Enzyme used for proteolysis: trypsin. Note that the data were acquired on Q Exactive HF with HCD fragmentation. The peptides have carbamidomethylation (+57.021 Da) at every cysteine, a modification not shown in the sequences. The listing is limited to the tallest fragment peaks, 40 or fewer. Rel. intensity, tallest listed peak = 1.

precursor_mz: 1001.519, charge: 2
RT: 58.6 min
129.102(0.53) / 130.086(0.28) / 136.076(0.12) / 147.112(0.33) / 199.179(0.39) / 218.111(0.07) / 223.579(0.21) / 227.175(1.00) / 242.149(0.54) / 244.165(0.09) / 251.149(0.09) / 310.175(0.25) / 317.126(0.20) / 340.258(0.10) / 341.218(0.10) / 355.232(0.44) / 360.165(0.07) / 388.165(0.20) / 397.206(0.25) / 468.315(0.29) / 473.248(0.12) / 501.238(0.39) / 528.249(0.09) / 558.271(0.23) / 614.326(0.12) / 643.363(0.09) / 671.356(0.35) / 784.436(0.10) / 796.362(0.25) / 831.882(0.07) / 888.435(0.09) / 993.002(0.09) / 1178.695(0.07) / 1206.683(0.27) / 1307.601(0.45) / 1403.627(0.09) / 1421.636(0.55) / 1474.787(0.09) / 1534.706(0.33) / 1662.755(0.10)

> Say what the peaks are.
- 147.112: y1
- 310.175: y2
- 397.206: y3
- 528.249: y4
- 796.362: y7
- 1307.601: y11
- 1421.636: y12
- 1534.706: y13
- 888.435: y15²⁺
- 227.175: b2
- 340.258: b3
- 468.315: b4
- 1206.683: b10
- 1474.787: b13
- 129.102: y1-H2O
- 130.086: y1-NH3
- 1403.627: y12-H2O
- 643.363: b11-H2O²⁺
- 199.179: a2
- 993.002: precursor-NH3²⁺
- 242.149: int. LQ
- 355.232: int. LLQ
- 136.076: immonium Y

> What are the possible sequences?
LLLQINPEREPGNMSYK, probability 0.99

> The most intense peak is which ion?
Assignment for m/z 227.175: b2, i.e. the first 2 residues (LL), charge 1+.

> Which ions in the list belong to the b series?
b2, b3, b4, b10 and b13.

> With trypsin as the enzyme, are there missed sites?
The peptide has 1, after R9.

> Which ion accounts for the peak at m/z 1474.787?
mz=1474.787; ion=b13; description=the first 13 residues (LLLQINPEREPGN), charge 1+